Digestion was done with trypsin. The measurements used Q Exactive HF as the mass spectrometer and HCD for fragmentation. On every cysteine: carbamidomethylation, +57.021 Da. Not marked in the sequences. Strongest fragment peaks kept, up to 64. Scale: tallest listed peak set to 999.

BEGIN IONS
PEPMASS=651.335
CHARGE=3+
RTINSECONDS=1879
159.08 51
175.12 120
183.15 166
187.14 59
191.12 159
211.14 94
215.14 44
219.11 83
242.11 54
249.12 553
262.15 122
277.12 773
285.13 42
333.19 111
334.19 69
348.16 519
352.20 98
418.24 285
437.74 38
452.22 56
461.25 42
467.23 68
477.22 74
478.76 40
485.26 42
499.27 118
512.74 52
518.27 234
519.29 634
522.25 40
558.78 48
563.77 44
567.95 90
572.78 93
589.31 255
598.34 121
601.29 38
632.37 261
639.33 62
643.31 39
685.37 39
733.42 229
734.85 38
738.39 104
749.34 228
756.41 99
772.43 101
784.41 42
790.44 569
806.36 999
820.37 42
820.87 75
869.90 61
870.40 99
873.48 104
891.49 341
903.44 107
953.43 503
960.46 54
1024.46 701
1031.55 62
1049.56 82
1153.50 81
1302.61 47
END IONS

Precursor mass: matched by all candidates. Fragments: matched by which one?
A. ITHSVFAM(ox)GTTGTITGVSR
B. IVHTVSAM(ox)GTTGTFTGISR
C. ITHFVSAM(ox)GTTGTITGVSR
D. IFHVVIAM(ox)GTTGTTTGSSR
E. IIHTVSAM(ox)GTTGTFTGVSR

(C)
Matched b and y ions by option: 16 for A, 2 for B, 18 for C, 2 for D and 4 for E.

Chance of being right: 99%
Peaks accounted for:
y(1) 175.12
y(2) 262.15
y(4) 418.24
y(5) 519.29
y(6) 632.37
y(7) 733.42
y(8) 790.44
y(9) 891.49
y(11) 1049.56
b(2) 215.14
b(3) 352.20
b(4) 499.27
b(5) 598.34
b(6) 685.37
b(7) 756.41
b(8) 903.44
b(8)++ 452.22
b(9) 960.46
y(8)-H2O 772.43
y(9)-H2O 873.48
y(11)-H2O 1031.55
b(3)-H2O 334.19
b(7)-H2O 738.39
b(10)-H2O++ 522.25
b(11)-H2O++ 572.78
b(12)-H2O++ 601.29
b(13)-H2O 1302.61
a(2) 187.14
Likely co-fragmented peptide: FEAFGCAGQASR (2+, m/z 650.79): b(2) 277.12, y(3) 333.19, b(3) 348.16, y(4) 461.25, y(5) 518.27, y(6) 589.31, y(7) 749.34, y(8) 806.36, y(9) 953.43, y(10) 1024.46, y(11) 1153.50